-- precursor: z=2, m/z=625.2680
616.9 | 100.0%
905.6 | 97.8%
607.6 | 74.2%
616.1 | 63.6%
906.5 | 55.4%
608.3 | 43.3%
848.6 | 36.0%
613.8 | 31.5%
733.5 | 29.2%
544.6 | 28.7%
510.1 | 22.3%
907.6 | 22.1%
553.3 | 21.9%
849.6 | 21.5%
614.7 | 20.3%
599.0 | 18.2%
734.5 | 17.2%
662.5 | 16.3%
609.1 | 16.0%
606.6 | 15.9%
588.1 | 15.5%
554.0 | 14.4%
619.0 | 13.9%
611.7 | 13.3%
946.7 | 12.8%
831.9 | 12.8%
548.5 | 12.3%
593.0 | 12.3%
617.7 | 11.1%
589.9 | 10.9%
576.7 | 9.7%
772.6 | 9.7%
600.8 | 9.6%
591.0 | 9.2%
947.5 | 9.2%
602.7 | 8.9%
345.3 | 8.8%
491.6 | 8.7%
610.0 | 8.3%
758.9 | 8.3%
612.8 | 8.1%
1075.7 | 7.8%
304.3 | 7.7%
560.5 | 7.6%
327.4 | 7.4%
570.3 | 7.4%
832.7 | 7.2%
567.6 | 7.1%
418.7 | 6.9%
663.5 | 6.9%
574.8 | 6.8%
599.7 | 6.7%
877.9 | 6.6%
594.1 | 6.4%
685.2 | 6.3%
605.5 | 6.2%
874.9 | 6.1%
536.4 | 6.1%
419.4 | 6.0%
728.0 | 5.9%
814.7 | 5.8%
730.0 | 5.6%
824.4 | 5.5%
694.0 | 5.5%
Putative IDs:
1. GSSLGDANEDER (confidence 0.99)
Molecular formula: C47H76N16O24
Monoisotopic mass: 1248.5218 Da
Share of listed intensity explained: 41%
Cleavages seen: 10 of 11
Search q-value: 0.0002
Stretches of unproven order: G1-S2
Fragment matches: 304.3 [y2]; 327.4 [b4-18]; 345.3 [b4]; 419.4 [y3]; 510.1 [y9^2+]; 548.5 [y4]; 553.3 [y10^2+]; 560.5 [a7]; 616.1 [precursor-18^2+]; 662.5 [y5]; 663.5 [y5 13C]; 733.5 [y6]; 734.5 [y6 13C]; 814.7 [b9-17]; 848.6 [y7]; 849.6 [y7 13C]; 905.6 [y8]; 906.5 [y8 13C]; 946.7 [b10]; 1075.7 [b11]

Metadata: The sample was obtained from Selaginella moellendorffii. Conditions of this sample: run type: fraction series; material: green tissue; extract: native protein extract, size exclusion chromatography; fraction: SEC fraction 03. Protease used: trypsin. Recorded on Orbitrap Fusion Lumos. Fragments were measured at unit resolution, so match them within 0.5 m/z.